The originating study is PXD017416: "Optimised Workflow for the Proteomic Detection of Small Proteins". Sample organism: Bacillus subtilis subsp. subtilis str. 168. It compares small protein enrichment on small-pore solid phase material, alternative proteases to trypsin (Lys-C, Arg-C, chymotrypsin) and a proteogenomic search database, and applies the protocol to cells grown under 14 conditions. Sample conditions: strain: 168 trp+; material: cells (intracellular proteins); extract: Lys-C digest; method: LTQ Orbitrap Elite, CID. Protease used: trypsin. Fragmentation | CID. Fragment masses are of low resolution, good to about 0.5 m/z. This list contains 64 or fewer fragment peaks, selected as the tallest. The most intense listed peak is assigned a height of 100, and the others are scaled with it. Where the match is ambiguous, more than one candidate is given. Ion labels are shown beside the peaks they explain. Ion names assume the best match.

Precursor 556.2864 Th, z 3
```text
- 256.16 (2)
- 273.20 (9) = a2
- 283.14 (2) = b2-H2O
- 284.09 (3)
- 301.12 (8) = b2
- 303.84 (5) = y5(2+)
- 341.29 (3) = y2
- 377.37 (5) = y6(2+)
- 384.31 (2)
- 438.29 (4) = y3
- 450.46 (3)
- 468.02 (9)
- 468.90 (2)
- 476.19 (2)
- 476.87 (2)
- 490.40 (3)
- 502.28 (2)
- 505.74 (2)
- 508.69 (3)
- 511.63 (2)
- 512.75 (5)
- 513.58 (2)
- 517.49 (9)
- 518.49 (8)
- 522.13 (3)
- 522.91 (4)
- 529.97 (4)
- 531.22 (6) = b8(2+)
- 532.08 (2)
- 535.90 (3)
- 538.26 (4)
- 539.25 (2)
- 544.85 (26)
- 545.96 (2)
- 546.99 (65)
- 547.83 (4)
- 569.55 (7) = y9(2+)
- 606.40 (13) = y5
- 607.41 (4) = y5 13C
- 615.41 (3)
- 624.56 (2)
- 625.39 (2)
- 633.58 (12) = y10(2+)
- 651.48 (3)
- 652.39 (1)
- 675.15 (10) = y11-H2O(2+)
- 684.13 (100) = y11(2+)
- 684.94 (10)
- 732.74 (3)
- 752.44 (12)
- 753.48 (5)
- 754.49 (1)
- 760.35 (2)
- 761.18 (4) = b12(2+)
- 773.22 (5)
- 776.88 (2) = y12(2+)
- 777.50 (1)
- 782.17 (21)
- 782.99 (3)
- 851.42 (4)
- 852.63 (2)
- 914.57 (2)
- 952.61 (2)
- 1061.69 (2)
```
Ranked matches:
1. NWTQIRDFPAPH[Carbamidomethyl]K (prob. 75%)
Precursor neutral mass: 1665.837 Da